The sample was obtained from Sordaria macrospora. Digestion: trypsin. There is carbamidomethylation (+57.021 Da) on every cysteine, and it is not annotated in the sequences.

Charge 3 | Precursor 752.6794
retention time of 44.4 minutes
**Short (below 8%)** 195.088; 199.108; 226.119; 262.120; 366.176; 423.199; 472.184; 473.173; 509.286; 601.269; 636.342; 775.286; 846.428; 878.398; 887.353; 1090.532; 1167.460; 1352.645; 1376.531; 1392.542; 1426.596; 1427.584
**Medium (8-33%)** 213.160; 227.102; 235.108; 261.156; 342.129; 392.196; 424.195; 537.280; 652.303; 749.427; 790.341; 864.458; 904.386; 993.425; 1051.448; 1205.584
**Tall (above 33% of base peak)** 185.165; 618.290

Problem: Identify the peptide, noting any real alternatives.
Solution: VITQGHIDPEDFNGDPEMNK
Match confidence: 99%

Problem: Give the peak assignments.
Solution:
m/z 261.156: y2
m/z 392.196: y3
m/z 618.290: y5
m/z 790.341: y7
m/z 904.386: y8
m/z 1051.448: y9
m/z 213.160: b2
m/z 636.342: b6
m/z 749.427: b7
m/z 864.458: b8
m/z 1205.584: b11
m/z 1352.645: b12
m/z 601.269: y5-NH3
m/z 887.353: y8-NH3
m/z 185.165: a2
m/z 195.088: internal GH
m/z 199.108: internal PE-CO
m/z 227.102: internal PE
m/z 262.120: internal FN
m/z 342.129: internal DPE
m/z 366.176: internal HID
m/z 423.199: internal GHID
m/z 424.195: internal TQGH
m/z 472.184: internal PEMN
m/z 473.173: internal DPEM